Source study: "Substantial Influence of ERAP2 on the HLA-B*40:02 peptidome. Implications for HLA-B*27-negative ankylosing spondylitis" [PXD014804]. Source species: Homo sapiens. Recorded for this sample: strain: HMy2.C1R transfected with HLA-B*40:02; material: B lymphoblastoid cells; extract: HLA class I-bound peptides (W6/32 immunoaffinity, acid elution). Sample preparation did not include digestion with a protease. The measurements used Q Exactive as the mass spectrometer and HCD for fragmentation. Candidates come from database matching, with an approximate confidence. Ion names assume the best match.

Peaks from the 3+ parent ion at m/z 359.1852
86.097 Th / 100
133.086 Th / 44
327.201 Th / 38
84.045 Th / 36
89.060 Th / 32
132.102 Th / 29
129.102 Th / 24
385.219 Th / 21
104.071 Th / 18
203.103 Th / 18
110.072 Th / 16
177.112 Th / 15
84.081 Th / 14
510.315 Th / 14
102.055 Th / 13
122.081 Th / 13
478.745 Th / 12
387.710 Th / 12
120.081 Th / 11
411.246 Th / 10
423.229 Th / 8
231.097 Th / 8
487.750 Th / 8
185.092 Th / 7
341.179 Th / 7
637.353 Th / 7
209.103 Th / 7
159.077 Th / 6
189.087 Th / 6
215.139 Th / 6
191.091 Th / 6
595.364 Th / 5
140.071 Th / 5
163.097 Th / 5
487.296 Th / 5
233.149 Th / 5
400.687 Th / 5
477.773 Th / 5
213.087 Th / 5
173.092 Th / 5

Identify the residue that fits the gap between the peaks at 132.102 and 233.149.
The gap equals 101.047 and corresponds to threonine (T), which has a residue mass of 101.048.

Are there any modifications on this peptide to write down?
No modifications to list.

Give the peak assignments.
mz,ion
132.102,y1
233.149,y2
637.353,y5
387.710,y6++
423.229,y7++
487.750,y8++
231.097,b2
215.139,y2-H2O
478.745,y8-H2O++
213.087,b2-H2O
203.103,a2
84.045,immonium E-H2O
84.081,immonium K-NH3
86.097,immonium L/I
102.055,immonium E
110.072,immonium H
120.081,immonium F

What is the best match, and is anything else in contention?
* TEAHFKETL - 0.99